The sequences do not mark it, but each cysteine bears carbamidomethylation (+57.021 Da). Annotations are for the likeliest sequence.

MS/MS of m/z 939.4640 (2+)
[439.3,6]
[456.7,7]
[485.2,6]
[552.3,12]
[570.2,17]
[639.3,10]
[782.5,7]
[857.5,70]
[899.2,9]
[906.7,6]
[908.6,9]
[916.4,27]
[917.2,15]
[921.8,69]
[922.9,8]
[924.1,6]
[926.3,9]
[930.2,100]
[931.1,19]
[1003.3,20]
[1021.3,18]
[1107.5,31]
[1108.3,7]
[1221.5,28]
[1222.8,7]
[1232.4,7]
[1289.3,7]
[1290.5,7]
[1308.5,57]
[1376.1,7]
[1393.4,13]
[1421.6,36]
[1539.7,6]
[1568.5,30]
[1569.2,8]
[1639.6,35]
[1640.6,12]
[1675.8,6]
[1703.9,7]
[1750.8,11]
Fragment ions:
| m/z | ion |
|---|---|
| 485.2 | y3 |
| 857.5 | y6 |
| 1107.5 | y8 |
| 1221.5 | y9 |
| 1308.5 | y10 |
| 1421.6 | y11 |
| 1568.5 | y12 |
| 1639.6 | y13 |
| 570.2 | b5 |
| 1021.3 | b9 |
| 1393.4 | b12 |
| 1703.9 | b14 |
| 926.3 | y7-H2O |
| 1290.5 | y10-H2O |
| 439.3 | b4-H2O |
| 552.3 | b5-H2O |
| 639.3 | b6-H2O |
| 916.4 | b8-H2O |
| 1003.3 | b9-H2O |
| 1539.7 | b13-NH3 |
| 1675.8 | a14 |
| 930.2 | p-H2O++ |
| 1108.3 | y8 isotope |
| 1640.6 | y13 isotope |
Top hit: HTAFLSNYSPQFYFR [99%]
Error: +12.7 ppm; Share of listed intensity explained: 74%; Bonds covered: 9 of 14; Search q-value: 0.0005; Protein match: Elongation factor Tu (Os03g0851100, A3APT4); Taxon: Oryza sativa

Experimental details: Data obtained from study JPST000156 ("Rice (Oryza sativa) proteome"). The origin of the sample is Oryza sativa. Experimental condition: material: undifferentiated cultured cells; extract: tryptic digest; fraction: IEF fraction 5. The digest was prepared with trypsin. Which instrument? LTQ Orbitrap. Low-resolution MS/MS; allow 0.5 m/z on fragment masses.